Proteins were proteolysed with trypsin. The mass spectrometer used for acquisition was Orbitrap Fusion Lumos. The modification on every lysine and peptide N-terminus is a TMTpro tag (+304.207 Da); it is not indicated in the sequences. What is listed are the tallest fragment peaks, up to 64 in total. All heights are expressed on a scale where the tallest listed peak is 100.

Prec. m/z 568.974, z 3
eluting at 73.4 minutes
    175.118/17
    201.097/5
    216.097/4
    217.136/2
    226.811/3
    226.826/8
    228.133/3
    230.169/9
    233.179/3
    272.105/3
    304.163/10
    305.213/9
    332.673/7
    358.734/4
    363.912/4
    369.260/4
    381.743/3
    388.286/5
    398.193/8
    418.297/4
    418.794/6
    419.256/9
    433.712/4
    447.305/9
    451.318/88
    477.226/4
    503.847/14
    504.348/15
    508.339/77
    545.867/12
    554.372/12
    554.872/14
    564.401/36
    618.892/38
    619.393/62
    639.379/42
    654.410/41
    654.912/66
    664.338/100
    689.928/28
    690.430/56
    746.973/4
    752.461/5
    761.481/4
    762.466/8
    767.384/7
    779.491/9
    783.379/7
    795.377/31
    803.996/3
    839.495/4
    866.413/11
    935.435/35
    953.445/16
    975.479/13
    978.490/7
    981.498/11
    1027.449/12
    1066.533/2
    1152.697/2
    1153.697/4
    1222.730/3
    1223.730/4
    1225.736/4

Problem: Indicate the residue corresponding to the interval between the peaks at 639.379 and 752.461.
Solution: The gap equals 113.082 and corresponds to leucine or isoleucine (L/I), which has a residue mass of 113.084.

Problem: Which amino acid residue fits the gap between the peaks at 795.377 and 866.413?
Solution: The gap comes to 71.036. The residue that fits is alanine (A), residue mass 71.037.

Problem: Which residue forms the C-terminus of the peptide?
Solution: Lysine (K)

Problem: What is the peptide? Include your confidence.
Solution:
#1 NMGGMASLMGK (secure, 99%)

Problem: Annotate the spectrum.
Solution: 305.213: whole tag | 419.256: b1 | 451.318: y1 | 508.339: y2 | 639.379: y3 | 664.338: b4 | 752.461: y4 | 767.384: a5 | 795.377: b5 | 839.495: y5 | 866.413: b6 | 935.435: b7-H2O | 953.445: b7 | 1066.533: b8

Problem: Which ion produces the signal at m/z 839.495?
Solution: m/z: 839.495 | Ion: y5 | Description: the last 5 residues (SLMGK), charge 1+

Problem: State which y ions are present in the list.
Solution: y1, y2, y3, y4 and y5.